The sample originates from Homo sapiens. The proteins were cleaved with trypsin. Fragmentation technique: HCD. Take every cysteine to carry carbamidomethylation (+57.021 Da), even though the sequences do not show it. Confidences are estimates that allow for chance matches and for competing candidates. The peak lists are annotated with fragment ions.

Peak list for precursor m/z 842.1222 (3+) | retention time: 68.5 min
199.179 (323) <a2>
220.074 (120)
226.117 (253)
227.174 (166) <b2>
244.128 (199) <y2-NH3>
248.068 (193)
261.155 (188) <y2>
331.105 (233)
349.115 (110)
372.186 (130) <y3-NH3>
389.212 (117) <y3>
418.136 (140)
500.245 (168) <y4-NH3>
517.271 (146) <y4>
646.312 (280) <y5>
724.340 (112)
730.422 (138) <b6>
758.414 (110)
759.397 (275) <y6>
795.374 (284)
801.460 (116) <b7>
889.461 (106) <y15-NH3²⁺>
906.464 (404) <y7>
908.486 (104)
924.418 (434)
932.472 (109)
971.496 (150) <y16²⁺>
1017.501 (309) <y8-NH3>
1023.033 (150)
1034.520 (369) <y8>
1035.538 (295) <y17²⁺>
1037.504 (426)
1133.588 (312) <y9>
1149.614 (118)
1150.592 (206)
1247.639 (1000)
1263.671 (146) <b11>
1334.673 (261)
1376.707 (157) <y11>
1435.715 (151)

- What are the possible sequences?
  LLNNKFASFIDKVQFLEQQNK - 99%

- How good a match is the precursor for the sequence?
  The deviation from the calculated m/z of 842.1235 is -1.5 ppm.